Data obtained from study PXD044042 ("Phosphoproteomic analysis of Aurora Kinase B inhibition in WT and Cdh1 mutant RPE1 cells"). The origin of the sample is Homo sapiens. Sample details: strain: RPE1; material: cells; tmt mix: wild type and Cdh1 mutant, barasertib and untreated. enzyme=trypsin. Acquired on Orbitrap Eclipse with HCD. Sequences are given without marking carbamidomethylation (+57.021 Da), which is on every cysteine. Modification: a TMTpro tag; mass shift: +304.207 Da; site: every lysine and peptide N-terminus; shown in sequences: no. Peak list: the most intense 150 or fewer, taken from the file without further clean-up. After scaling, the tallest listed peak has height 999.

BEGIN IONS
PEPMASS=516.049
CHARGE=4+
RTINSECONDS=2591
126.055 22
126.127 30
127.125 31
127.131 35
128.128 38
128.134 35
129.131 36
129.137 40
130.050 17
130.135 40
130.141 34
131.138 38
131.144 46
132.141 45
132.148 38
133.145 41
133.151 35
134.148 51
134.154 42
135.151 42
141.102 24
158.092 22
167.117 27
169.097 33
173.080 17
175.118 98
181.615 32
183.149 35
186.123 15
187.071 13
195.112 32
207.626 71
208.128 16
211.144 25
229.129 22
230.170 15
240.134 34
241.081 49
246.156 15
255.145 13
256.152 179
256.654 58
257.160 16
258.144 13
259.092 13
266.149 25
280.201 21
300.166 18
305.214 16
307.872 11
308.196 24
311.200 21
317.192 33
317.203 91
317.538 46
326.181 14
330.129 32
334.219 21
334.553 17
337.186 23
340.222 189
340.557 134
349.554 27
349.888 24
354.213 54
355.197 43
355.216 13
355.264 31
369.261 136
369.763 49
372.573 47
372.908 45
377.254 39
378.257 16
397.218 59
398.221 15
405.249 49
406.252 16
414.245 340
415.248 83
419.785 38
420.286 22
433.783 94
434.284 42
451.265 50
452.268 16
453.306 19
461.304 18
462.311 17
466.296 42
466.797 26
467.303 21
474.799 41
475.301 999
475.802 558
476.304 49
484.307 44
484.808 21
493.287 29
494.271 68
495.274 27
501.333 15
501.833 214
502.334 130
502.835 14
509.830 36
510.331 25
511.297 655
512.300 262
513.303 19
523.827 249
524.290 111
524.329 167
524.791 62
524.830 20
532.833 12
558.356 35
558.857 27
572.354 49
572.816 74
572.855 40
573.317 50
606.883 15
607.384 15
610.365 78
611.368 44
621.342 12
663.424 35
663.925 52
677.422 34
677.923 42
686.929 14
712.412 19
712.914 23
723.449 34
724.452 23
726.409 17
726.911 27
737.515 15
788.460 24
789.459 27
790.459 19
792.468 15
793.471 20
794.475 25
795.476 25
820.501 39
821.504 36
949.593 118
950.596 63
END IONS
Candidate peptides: {"KET(+79.97)PPPLVPPAAR": "99%"}
Modified residues: phosphorylation on T3
Explained intensity: 73%
Backbone bonds with an ion: 12 of 12
Taxon: Homo sapiens
Precursor neutral mass: 2060.167 Da
Order not shown by the fragments: none
Interpreted peaks:
tag reporter 126.127
tag reporter 127.125
tag reporter 127.131
tag reporter 128.128
tag reporter 128.134
tag reporter 129.131
tag reporter 129.137
tag reporter 130.135
tag reporter 130.141
tag reporter 131.138
tag reporter 131.144
tag reporter 132.141
tag reporter 132.148
tag reporter 133.145
tag reporter 133.151
tag reporter 134.148
tag reporter 134.154
tag reporter 135.151
PA-CO internal 141.102
y1-NH3+ 158.092
PP-CO internal 167.117
PA internal 169.097
y1+ 175.118
PL-CO internal 183.149
PP internal 195.112
y4++ 207.626
y4++ iso1 208.128
PL internal 211.144
y2-NH3+ 229.129
PAA internal 240.134
y2+ 246.156
y5++ 256.152
y5++ iso1 256.654
PPA internal 266.149
y3-NH3+ 300.166
whole tag 305.214
PPL internal 308.196
y3+ 317.192
PPAA internal 337.186
b1++ 369.261
b1++ iso1 369.763
y4-NH3+ 397.218
y4-NH3+ iso1 398.221
PPPL internal 405.249
PPPL internal iso1 406.252
y4+ 414.245
y4+ iso1 415.248
b2++ 433.783
b2++ iso1 434.284
b3-H3PO4++ 475.301
b3-H3PO4++ iso1 475.802
b3-H3PO4++ iso2 476.304
y5-NH3+ 494.271
y5-NH3+ iso1 495.274
y5+ 511.297
y5+ iso1 512.300
y5+ iso2 513.303
b4-H3PO4++ 523.827
b3++ 524.290
b4-H3PO4++ iso1 524.329
b3++ iso1 524.791
b4-H3PO4++ iso2 524.830
b5-H3PO4++ 572.354
b4++ 572.816
b5-H3PO4++ iso1 572.855
b4++ iso1 573.317
y6+ 610.365
y6+ iso1 611.368
b5++ 621.342
b7-H3PO4++ 677.422
b7-H3PO4++ iso1 677.923
y7+ 723.449
y7+ iso1 724.452
b7++ 726.409
b7++ iso1 726.911
b1+ 737.515
y8+ 820.501
y8+ iso1 821.504
b3-H3PO4+ 949.593
b3-H3PO4+ iso1 950.596